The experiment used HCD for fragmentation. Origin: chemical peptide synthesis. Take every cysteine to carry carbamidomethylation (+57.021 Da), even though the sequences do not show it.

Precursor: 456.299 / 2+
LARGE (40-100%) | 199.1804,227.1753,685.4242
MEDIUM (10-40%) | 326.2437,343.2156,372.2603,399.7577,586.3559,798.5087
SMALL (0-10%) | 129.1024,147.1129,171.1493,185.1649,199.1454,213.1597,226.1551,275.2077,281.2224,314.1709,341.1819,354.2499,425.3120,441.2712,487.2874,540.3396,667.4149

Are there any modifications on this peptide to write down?
No modifications to list.

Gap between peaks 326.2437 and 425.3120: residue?
A difference of 99.0683 is observed; it matches valine (V), residue mass 99.0684.

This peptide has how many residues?
8 residues.

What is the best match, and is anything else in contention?
LLVVDPKK
Probability: 0.99

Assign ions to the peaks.
129.10 = y1-H2O | 147.11 = y1 | 171.15 = internal VV-CO | 185.16 = internal LV-CO | 199.15 = internal VV | 199.18 = a2 | 213.16 = internal LV | 226.16 = internal PK | 227.18 = b2 | 275.21 = y2 | 314.17 = internal VVD | 326.24 = b3 | 341.18 = internal DPK | 343.22 = y6 2+ | 354.25 = y3-H2O | 372.26 = y3 | 399.76 = y7 2+ | 425.31 = b4 | 487.29 = y4 | 540.34 = b5 | 586.36 = y5 | 667.41 = y6-H2O | 685.42 = y6 | 798.51 = y7

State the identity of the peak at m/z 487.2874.
m/z 487.2874 is identified as y4, representing the last 4 residues (DPKK), charge 1+.

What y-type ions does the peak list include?
y1, y2, y3, y4, y5, y6 and y7.